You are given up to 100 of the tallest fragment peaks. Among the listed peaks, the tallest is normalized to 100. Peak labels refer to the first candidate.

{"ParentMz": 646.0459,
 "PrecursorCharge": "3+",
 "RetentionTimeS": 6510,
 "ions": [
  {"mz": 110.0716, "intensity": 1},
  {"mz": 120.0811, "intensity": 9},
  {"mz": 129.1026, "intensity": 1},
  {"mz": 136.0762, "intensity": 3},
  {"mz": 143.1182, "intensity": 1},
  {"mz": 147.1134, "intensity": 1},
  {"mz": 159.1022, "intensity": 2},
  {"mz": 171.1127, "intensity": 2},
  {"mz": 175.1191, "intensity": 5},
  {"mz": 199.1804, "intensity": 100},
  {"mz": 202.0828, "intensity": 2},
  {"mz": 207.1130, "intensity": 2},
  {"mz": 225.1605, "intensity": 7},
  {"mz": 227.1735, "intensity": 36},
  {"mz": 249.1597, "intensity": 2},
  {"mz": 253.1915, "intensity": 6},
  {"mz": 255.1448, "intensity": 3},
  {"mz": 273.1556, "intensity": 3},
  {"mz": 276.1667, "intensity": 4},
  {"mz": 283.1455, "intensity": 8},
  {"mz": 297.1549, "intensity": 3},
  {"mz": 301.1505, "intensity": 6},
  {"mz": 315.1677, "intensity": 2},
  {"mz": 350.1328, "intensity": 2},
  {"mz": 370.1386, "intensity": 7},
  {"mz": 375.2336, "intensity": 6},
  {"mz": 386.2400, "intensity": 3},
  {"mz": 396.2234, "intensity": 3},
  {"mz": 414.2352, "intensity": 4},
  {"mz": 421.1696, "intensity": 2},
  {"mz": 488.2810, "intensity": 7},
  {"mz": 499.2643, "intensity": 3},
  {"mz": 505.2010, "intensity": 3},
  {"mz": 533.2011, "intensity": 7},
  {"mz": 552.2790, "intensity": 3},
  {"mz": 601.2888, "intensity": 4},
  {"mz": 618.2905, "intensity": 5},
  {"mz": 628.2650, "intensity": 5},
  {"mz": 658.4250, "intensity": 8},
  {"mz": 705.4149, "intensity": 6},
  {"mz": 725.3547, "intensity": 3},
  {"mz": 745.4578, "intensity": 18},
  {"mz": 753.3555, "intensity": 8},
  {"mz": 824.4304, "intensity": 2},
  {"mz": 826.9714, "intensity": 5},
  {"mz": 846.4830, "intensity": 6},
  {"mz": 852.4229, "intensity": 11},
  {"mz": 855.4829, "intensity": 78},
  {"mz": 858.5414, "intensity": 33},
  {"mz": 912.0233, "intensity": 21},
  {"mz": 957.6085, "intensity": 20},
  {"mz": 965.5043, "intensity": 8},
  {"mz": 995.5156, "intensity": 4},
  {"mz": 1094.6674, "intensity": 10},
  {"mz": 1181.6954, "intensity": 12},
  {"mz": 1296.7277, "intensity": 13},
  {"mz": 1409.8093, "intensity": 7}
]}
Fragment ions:
175.12 → y1+
276.17 → y2+
375.23 → y3+
658.43 → y6+
745.46 → y7+
858.54 → y8+
957.61 → y9+
1094.67 → y10+
1181.70 → y11+
1296.73 → y12+
1409.81 → y13+
705.41 → y13++
826.97 → y16++
855.48 → y17++
912.02 → y18++
227.17 → b2+
846.48 → y17-H2O++
199.18 → a2+
143.12 → int. LG-CO
171.11 → int. LG
202.08 → int. GGS
301.15 → int. GGSV
315.17 → int. LGGS
110.07 → imm H
Ranking:
1. ILGGSVLDSHVLSGLIVTR	0.99
Elemental formula: C86H150N24O26
Precursor error: +0.3 ppm
Matched intensity: 74%
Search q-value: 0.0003
Measured neutral mass: 1935.116 Da
Order not shown by the fragments: G4-V6, G14-I16

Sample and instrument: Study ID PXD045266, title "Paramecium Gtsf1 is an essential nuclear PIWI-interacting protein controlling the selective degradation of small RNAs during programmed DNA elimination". Taxon: Paramecium triaurelia. Recorded for this sample: strain: 51; material: whole cells; time: about 1.5 h before onset of autogamy; extract: anti-FLAG immunoprecipitation. Protein cleavage by trypsin. Data were collected on LTQ Orbitrap Elite.